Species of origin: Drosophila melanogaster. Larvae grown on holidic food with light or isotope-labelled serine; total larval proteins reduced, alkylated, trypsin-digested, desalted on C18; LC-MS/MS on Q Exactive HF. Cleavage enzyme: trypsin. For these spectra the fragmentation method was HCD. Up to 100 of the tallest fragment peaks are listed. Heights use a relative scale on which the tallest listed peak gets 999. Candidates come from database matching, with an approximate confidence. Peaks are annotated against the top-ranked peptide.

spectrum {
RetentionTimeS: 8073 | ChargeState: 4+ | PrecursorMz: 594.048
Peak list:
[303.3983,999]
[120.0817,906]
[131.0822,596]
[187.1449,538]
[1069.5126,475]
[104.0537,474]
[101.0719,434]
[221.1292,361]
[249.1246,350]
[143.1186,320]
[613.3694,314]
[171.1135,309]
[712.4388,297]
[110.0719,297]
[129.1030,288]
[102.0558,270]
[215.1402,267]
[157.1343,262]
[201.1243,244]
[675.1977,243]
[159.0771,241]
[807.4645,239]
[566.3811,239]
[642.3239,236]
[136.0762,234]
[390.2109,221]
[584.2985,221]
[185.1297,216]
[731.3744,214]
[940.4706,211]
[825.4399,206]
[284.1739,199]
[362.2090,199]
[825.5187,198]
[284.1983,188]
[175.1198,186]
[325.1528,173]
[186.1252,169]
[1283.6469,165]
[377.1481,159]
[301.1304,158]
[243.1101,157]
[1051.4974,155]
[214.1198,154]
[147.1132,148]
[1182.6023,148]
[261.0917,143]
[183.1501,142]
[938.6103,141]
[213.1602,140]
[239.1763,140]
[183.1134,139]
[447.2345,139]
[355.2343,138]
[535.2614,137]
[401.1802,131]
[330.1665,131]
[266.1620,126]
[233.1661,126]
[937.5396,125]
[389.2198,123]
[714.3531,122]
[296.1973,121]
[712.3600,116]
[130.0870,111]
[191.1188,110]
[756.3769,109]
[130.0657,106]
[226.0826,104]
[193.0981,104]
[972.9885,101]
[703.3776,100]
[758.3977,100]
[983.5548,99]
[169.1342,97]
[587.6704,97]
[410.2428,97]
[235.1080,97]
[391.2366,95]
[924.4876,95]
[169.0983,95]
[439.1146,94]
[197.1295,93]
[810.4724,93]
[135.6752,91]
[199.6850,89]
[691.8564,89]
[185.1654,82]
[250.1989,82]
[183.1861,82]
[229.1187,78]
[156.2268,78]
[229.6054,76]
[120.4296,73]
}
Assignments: 101.07 is imm Q | 102.06 is imm E | 104.05 is imm M | 110.07 is imm H | 120.08 is imm F | 129.10 is y1-H2O+ | 130.09 is y1-NH3+ | 136.08 is imm Y | 143.12 is a2+ | 147.11 is y1+ | 171.11 is b2+ | 266.16 is y2-H2O+ | 284.17 is y2+ | 284.20 is b3+ | 330.17 is int(EVT) | 355.23 is b4+ | 377.15 is int(FDN) | 447.23 is y3+ | 535.26 is y8++ | 584.30 is y4+ | 642.32 is y10++ | 691.86 is y11++ | 703.38 is a7+ | 712.36 is y5+ | 714.35 is b7-NH3+ | 731.37 is b7+ | 756.38 is y12++ | 825.44 is y6+ | 940.47 is y7+ | 1051.50 is y8-H2O+ | 1069.51 is y8+ | 1182.60 is y9+ | 1283.65 is y10+
Candidate peptides:
#1 VAIAFDNMEVTIEDLQHYHK	firm, 99%
Bonds covered: 16 of 19
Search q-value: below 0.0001
Organism: Drosophila melanogaster
Residues the ladder does not order: V1-A2, F5-N7